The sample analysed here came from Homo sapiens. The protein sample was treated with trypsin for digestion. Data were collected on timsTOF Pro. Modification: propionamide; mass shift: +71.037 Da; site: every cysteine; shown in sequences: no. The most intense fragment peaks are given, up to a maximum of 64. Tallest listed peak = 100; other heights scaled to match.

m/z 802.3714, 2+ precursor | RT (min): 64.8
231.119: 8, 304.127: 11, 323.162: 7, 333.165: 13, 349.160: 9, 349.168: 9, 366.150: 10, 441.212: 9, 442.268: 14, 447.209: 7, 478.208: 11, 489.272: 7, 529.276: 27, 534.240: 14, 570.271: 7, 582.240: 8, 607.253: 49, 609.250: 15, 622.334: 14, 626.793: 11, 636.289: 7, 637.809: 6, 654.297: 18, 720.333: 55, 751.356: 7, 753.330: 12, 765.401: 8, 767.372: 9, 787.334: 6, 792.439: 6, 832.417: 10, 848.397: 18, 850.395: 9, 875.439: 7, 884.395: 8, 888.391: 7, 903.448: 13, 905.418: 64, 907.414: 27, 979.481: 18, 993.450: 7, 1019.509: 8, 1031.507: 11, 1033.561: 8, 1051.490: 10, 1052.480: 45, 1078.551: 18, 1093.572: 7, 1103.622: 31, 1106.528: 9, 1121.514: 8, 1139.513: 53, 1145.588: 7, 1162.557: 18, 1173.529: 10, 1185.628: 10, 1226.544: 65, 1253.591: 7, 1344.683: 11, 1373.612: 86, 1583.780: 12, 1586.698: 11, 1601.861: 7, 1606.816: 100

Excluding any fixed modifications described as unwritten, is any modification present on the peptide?
No modifications to list.

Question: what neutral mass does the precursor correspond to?
It is 1602.728 Da, since (m/z − 1.00728) × 2 gives that value.

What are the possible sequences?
{"VMFSSFGQIEECR": "very high, 99%"}

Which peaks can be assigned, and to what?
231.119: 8 [b2], 304.127: 11 [unassigned], 323.162: 7 [unassigned], 333.165: 13 [unassigned], 349.160: 9 [unassigned], 349.168: 9 [y2], 366.150: 10 [internal MFS], 441.212: 9 [unassigned], 442.268: 14 [unassigned], 447.209: 7 [b4-H2O], 478.208: 11 [y3], 489.272: 7 [unassigned], 529.276: 27 [unassigned], 534.240: 14 [b5-H2O], 570.271: 7 [y9 2+], 582.240: 8 [unassigned], 607.253: 49 [y4], 609.250: 15 [unassigned], 622.334: 14 [unassigned], 626.793: 11 [unassigned], 636.289: 7 [unassigned], 637.809: 6 [unassigned], 654.297: 18 [unassigned], 720.333: 55 [y5], 751.356: 7 [unassigned], 753.330: 12 [unassigned], 765.401: 8 [unassigned], 767.372: 9 [unassigned], 787.334: 6 [unassigned], 792.439: 6 [unassigned], 832.417: 10 [unassigned], 848.397: 18 [y6], 850.395: 9 [unassigned], 875.439: 7 [unassigned], 884.395: 8 [b8], 888.391: 7 [y7-NH3], 903.448: 13 [unassigned], 905.418: 64 [y7], 907.414: 27 [unassigned], 979.481: 18 [b9-H2O], 993.450: 7 [unassigned], 1019.509: 8 [unassigned], 1031.507: 11 [unassigned], 1033.561: 8 [unassigned], 1051.490: 10 [unassigned], 1052.480: 45 [y8], 1078.551: 18 [unassigned], 1093.572: 7 [unassigned], 1103.622: 31 [unassigned], 1106.528: 9 [unassigned], 1121.514: 8 [y9-H2O], 1139.513: 53 [y9], 1145.588: 7 [unassigned], 1162.557: 18 [unassigned], 1173.529: 10 [unassigned], 1185.628: 10 [unassigned], 1226.544: 65 [y10], 1253.591: 7 [unassigned], 1344.683: 11 [unassigned], 1373.612: 86 [y11], 1583.780: 12 [unassigned], 1586.698: 11 [unassigned], 1601.861: 7 [unassigned], 1606.816: 100 [unassigned]

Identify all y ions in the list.
y2, y3, y4, y5, y6, y7, y8, y9, y10 and y11.

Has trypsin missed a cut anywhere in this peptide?
There are none.

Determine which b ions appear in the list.
b2 and b8.

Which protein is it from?
CUGBP Elav-like family member 1 (CELF1, Q92879), residues 126 to 138.